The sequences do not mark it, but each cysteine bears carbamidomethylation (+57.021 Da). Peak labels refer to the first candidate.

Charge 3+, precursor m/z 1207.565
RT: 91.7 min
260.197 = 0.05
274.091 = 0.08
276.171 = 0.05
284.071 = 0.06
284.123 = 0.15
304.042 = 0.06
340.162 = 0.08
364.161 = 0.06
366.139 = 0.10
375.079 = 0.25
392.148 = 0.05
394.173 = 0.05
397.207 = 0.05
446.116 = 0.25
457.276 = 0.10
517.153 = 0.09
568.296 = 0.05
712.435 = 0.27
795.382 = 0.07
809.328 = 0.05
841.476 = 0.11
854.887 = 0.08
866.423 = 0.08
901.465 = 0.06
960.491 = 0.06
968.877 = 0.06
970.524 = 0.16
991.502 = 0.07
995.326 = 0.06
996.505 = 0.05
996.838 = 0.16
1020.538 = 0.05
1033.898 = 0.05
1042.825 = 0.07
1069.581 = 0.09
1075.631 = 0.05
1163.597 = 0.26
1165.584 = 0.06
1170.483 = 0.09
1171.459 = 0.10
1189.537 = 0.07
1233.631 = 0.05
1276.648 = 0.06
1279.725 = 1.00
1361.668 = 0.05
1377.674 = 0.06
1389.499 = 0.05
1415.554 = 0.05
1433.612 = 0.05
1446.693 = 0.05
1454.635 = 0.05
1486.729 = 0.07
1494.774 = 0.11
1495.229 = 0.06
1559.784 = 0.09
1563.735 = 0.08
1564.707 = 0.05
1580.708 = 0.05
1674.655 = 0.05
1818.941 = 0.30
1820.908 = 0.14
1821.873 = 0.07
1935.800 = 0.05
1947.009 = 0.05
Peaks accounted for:
y(2): 260.197
y(6): 712.435
y(7): 841.476
y(8): 970.524
y(9): 1069.581
y(11): 1279.725
y(24)++: 1486.729
b(17)++: 1033.898
internal ADP: 284.123
internal PQN: 340.162
internal PHE: 364.161
internal FDE: 392.148
internal PLVEE: 568.296
Peptide call: CCAAADPHECYAK(+42.01)VFDEFKPLVEEPQNLIK
Estimated confidence: very weak
Next best: CCAAADPHECYAKVFDEFK(+42.01)PLVEEPQNLIK, very weak
These differ only in where the modification sits.

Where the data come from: Sample: Homo sapiens. Sample details: material: wound fluid; clinical group: fingertip amputation wound; treatment: silicone finger cap. Digestion of the proteins employed trypsin. Spectra from Q Exactive HF.